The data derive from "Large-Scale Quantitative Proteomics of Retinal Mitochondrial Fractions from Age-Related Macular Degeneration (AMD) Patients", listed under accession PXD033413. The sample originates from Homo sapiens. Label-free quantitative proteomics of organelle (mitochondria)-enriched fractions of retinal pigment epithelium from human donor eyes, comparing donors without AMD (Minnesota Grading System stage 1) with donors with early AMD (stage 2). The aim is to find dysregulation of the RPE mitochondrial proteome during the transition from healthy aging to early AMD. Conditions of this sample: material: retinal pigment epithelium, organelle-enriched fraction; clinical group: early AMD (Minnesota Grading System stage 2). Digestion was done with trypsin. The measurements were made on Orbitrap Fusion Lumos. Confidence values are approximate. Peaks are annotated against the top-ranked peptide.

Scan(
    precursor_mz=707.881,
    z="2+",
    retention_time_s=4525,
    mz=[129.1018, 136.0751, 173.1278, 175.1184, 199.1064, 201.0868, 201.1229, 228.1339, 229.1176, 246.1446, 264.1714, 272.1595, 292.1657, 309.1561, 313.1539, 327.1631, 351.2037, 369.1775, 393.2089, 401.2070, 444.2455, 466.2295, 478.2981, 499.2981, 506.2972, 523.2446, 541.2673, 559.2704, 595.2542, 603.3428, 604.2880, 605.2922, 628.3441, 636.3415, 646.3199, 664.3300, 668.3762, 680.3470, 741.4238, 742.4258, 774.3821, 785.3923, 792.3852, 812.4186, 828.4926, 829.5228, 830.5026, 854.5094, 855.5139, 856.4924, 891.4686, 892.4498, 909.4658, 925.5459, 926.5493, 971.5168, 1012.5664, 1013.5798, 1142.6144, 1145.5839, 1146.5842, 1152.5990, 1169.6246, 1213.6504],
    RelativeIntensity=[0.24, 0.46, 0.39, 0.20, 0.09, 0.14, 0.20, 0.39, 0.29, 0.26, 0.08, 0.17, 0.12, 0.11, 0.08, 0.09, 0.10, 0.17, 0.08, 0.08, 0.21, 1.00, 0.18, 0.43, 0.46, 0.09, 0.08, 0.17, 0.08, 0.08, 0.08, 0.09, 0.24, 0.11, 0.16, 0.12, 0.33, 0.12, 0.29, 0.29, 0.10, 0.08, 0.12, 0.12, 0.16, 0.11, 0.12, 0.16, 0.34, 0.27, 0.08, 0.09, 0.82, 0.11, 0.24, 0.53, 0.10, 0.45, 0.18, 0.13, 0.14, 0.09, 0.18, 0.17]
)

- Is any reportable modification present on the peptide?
  No, none to report.

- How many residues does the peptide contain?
  It contains 13 residues.

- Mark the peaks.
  [(246.14, "y2 +QV"), (444.25, "y4 +PT"), (559.27, "y5 +D"), (812.42, "y8 +PGV"), (909.47, "y9 +P"), (292.17, "b2 +KY"), (393.21, "b3 +T"), (506.30, "b4 +L"), (603.34, "b5 +P"), (856.49, "b8 +PGV"), (971.52, "b9 +D"), (1169.62, "b11 +PT"), (228.13, "y2-H2O"), (229.12, "y2-NH3"), (541.27, "y5-H2O"), (892.45, "y9-NH3"), (1152.60, "b11-NH3"), (264.17, "a2"), (828.49, "a8"), (351.20, "internal PPGV"), (369.18, "internal PGVD"), (466.23, "internal PPGVD"), (136.08, "Imm-Y")]

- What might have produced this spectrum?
  KYTLPPGVDPTQV (firm, 99%)

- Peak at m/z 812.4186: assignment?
  mz=812.4186; ion=y8; description=the last 8 residues (PGVDPTQV), charge 1+

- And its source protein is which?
  Heat shock protein beta-1 (HSPB1, P04792), residues 141 to 153.

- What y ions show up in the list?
  y2, y4, y5, y8 and y9.

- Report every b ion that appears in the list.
  b2, b3, b4, b5, b8, b9 and b11.